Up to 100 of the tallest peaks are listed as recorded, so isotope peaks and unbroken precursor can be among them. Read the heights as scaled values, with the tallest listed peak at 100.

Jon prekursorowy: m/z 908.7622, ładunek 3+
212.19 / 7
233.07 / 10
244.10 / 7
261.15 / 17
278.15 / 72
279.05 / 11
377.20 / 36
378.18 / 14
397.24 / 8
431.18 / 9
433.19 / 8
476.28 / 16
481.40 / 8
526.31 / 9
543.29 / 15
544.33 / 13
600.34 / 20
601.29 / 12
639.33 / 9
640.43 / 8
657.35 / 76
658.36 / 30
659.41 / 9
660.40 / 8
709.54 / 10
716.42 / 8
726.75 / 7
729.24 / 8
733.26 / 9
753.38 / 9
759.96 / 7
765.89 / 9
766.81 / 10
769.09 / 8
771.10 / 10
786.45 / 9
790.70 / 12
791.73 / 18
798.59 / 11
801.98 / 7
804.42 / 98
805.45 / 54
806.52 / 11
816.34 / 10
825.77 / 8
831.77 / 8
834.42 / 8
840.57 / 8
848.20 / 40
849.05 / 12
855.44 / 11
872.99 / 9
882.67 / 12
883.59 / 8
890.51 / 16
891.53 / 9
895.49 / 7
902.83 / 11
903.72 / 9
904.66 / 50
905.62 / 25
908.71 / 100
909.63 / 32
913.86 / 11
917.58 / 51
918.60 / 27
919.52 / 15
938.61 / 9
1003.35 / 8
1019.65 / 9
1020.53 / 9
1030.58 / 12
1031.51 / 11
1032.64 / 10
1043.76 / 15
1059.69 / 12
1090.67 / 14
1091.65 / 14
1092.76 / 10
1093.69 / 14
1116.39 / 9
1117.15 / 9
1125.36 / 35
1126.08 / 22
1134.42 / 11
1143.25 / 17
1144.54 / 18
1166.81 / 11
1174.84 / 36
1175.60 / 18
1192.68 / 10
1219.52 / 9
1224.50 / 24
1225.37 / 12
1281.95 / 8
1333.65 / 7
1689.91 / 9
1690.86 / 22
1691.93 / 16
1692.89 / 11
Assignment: YNVVYLM(+15.99)HGGGEDENLLFGGPGQNK
Certainty: near certain
Monoisotopic mass: 2723.2650 Da
Error: -0.1 ppm
Explained intensity: 46%
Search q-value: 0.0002
Organism: Ruminiclostridium cellulolyticum
Stretches of unproven order: Y1-N2, L6-D13, P21-Q23, N24-K25
Peak labels:
y_2-NH3+ 244.10
y_2+ 261.15
b_2+ 278.15
b_3+ 377.20
b_4+ 476.28
y_5-NH3+ 526.31
y_5+ 543.29
y_6+ 600.34
b_5+ 639.33
y_7+ 657.35
y_7+ 13C 658.36
b_13++ 726.75
y_8-H2O+ 786.45
y_8+ 804.42
y_8+ 13C 805.45
b_15++ 848.20
b_16-H2O++ 895.49
precursor-H2O+++ 902.83
b_16++ 904.66
y_9+ 917.58
y_9+ 13C 918.60
y_10+ 1030.58
y_20++ 1043.76
y_21++ 1125.36
y_11+ 1144.54
y_22++ 1174.84

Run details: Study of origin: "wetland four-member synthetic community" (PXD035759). The sample: organism: Ruminiclostridium cellulolyticum + Desulfovibrio vulgaris + Methanospirillum hungatei + Methanosaeta concilii; strain: H10 + Hildenborough + JF-1 + GP6; material: cells (quad-culture cell pellet); medium: modified VM medium with 10 g/L cellulose. Proteins were cut into peptides with trypsin. These are HCD spectra acquired on LTQ Orbitrap Elite. Fragments were measured at unit resolution, so match them within 0.5 m/z.